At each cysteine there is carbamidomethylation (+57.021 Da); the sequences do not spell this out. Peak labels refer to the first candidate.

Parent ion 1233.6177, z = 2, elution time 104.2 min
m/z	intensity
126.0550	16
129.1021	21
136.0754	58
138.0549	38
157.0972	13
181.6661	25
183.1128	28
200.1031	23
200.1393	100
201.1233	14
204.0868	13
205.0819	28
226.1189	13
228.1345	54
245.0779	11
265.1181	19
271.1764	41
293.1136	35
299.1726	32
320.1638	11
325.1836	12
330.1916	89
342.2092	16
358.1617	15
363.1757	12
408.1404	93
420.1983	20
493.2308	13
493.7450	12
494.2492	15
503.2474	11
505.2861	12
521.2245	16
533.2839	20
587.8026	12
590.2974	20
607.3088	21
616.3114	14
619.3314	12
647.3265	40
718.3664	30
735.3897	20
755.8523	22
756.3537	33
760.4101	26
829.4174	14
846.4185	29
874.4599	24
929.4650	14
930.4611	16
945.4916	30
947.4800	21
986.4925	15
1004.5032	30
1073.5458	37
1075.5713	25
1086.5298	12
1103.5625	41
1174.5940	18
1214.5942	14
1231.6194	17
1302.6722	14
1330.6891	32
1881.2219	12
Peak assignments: {"imm(Y)": 136.0754, "internal AAG": 200.1031, "a2": 200.1393, "y2": 205.0819, "internal PAG": 226.1189, "b2": 228.1345, "internal LNA": 299.1726, "b3": 325.1836, "internal EDL": 358.1617, "internal PAGH": 363.1757, "internal YED": 408.1404, "internal PAGHG": 420.1983, "y6": 503.2474, "internal YEDL": 521.2245, "internal PAGHGL": 533.2839, "b12 2+": 587.8026, "b13-H2O 2+": 607.3088, "b13 2+": 616.3114, "a7": 619.3314, "b7": 647.3265, "b8": 760.4101, "b9": 874.4599, "b10": 945.4916, "b11": 1073.5458, "b12": 1174.5940, "b13-NH3": 1214.5942, "b13": 1231.6194, "b14": 1330.6891}
First choice: NLPAGHGLNAQTGVYEDLLAAGVAD (very high)
Chemical formula: C107H168N30O37; Calculated mass: 2465.2187 Da; Precursor mass error: +0.9 ppm; Protein's organism: Mycobacterium tuberculosis; Observed mass: 2465.221 Da

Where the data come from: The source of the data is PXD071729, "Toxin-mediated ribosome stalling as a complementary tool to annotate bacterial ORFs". Sample: Mycobacterium tuberculosis H37Rv. Proteolysis was carried out with trypsin. Mass spectrometer used: Orbitrap Eclipse.